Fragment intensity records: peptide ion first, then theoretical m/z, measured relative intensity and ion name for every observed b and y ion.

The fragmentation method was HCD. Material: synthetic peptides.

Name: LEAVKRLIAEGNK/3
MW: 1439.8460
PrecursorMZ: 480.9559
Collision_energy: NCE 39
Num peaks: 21
147.113 73 y1
243.134 87 b2
261.156 29 y2
314.171 22 b3
318.177 54 y3
349.221 5 b6^2
405.763 3 b7^2
447.220 21 y4
450.767 8 y8^2
514.814 34 y9^2
518.257 31 y5
564.348 29 y10^2
590.856 12 b11^2
599.867 100 y11^2
631.341 8 y6
664.388 65 y12^2
697.436 8 b6
744.425 5 y7
810.520 21 b7
900.526 8 y8
1028.621 8 y9

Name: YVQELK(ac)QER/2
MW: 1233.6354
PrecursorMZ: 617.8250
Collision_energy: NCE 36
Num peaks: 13
175.119 26 y1
263.139 16 b2
301.666 3 y4^2
304.162 13 y2
358.208 5 y5^2
391.198 9 b3
432.220 34 y3
520.240 3 b4
602.326 48 y4
715.410 58 y5
844.452 66 y6
972.511 100 y7
1071.579 10 y8

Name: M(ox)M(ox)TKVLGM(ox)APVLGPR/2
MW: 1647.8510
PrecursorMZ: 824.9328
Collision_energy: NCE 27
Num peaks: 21
175.119 3 y1
272.172 3 y2
295.078 28 b2
329.193 21 y3
396.126 7 b3
442.277 3 y4
524.221 17 b4
623.289 31 b5
627.374 7 y12^2
638.398 24 y6
677.897 21 y13^2
709.436 24 y7
736.373 28 b6
751.415 7 y14^2
856.471 10 y8
913.492 83 y9
1011.467 3 b9
1026.576 100 y10
1125.645 48 y11
1253.740 14 y12
1354.787 10 y13

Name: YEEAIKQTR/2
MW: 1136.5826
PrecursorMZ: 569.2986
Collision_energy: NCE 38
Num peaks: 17
175.119 16 y1
266.664 10 y4^2
276.167 14 y2
293.113 67 b2
323.206 8 y5^2
358.724 13 y6^2
404.225 33 y3
422.156 15 b3
423.246 29 y7^2
487.767 18 y8^2
493.193 12 b4
532.320 83 y4
606.277 2 b5
645.404 52 y5
716.441 69 y6
845.484 100 y7
974.527 32 y8

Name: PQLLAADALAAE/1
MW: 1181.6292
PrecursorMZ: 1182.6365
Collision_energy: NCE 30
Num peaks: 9
226.119 77 b2
339.203 100 b3
452.287 51 b4
523.324 36 b5
594.361 38 b6
709.388 49 b7
780.425 38 b8
893.509 18 b9
964.546 12 b10

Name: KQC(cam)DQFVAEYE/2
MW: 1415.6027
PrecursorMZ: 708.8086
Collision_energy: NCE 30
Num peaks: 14
148.060 45 y1
311.124 100 y2
404.176 7 b6^2
417.191 4 b3
440.166 3 y3
453.711 12 b7^2
489.229 7 b8^2
511.203 4 y4
532.218 7 b4
660.277 11 b5
807.345 29 b6
906.414 34 b7
977.451 27 b8
1106.494 54 b9

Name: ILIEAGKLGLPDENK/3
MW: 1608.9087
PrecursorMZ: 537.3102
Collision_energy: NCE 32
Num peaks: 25
147.113 9 y1
227.175 90 b2
261.156 26 y2
301.643 13 y5^2
340.259 4 b3
390.198 13 y3
469.302 7 b4
505.225 8 y4
507.285 6 y9^2
535.796 14 y10^2
571.314 47 y11^2
602.278 99 y5
635.836 57 y12^2
692.378 100 y13^2
715.362 13 y6
725.456 4 b7
748.920 31 y14^2
772.384 61 y7
885.468 50 y8
895.561 9 b9
1008.645 1 b10
1013.563 6 y9
1070.584 15 y10
1141.621 20 y11
1270.664 5 y12

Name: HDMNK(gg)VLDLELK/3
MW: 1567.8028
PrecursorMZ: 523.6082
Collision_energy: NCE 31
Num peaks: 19
147.113 10 y1
253.093 11 b2
260.197 21 y2
365.721 2 y6^2
370.661 27 b5^2
384.134 4 b3
389.239 6 y3
420.195 11 b6^2
476.737 2 b7^2
498.177 12 b4
502.324 18 y4
534.251 3 b8^2
536.324 4 y8^2
617.350 38 y5
655.314 3 b10^2
730.435 100 y6
740.314 14 b5
829.503 23 y7
839.383 6 b6